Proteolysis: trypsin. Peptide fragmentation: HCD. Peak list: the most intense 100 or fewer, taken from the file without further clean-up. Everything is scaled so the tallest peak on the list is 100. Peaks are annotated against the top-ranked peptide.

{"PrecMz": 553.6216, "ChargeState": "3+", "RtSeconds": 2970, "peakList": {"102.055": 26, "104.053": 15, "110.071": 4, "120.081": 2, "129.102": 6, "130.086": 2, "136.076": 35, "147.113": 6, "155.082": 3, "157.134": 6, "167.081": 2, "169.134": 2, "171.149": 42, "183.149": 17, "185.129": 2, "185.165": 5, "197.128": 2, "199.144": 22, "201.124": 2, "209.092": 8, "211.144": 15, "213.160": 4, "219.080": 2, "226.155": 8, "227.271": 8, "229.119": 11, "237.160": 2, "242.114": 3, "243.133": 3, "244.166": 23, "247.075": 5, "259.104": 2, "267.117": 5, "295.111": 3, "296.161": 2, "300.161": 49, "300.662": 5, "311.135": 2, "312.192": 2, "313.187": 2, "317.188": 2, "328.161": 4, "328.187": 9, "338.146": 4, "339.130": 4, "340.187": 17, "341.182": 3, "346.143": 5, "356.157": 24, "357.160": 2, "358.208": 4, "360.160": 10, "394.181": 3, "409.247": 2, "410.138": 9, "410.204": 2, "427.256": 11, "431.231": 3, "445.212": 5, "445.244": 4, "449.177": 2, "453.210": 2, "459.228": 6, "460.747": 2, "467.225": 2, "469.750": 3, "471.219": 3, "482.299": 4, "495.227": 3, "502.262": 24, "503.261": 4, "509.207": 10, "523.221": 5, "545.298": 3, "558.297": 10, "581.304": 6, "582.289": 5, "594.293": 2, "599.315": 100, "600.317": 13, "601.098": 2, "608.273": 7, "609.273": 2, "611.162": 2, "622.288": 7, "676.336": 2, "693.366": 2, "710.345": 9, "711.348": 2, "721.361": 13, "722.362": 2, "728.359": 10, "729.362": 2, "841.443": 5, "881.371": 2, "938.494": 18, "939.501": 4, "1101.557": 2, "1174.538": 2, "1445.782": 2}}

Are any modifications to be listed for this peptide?
None to report.

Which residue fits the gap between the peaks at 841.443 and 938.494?
For a gap of 97.051, the match is proline (P), with residue mass 97.053.

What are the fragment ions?
mz,ion
147.113,y_1 +K
244.166,y_2 +P
358.208,y_3 +N
445.244,y_4 +S
502.262,y_5 +G
599.315,y_6 +P
300.161,y_6^2+
728.359,y_7 +E
841.443,y_8 +L
938.494,y_9 +P
469.750,y_9^2+
1101.557,y_10 +Y
199.144,b_2 +VV
427.256,b_4 +ID
558.297,b_5 +M
721.361,b_6 +Y
129.102,y_1-H2O
130.086,y_1-NH3
226.155,y_2-H2O
341.182,y_3-NH3
581.304,y_6-H2O
582.289,y_6-NH3
710.345,y_7-H2O
460.747,y_9-H2O^2+
409.247,b_4-H2O
171.149,a_2
693.366,a_6
155.082,int. PG
183.149,int. PL-CO
185.165,int. VI-CO
201.124,int. ID-CO
211.144,int. PL
213.160,int. VI
219.080,int. DM-CO
229.119,int. ID
242.114,int. PGS
243.133,int. LE
247.075,int. DM
259.104,int. GSN
267.117,int. MY-CO
295.111,int. MY
328.187,int. VID
340.187,int. PLE
356.157,int. PGSN
360.160,int. IDM
410.138,int. DMY
453.210,int. PGSNP
459.228,int. VIDM
523.221,int. IDMY
102.055,immonium E
104.053,immonium M
136.076,immonium Y
300.662,y_6^2+ 13C
357.160,int. PGSN 13C
503.261,y_5 13C
600.317,y_6 13C
711.348,y_7-H2O 13C
722.362,b_6 13C
729.362,y_7 13C
939.501,y_9 13C

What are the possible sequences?
VVIDMYPLEPGSNPK
Assignment confidence: 99%
Other candidates: n/a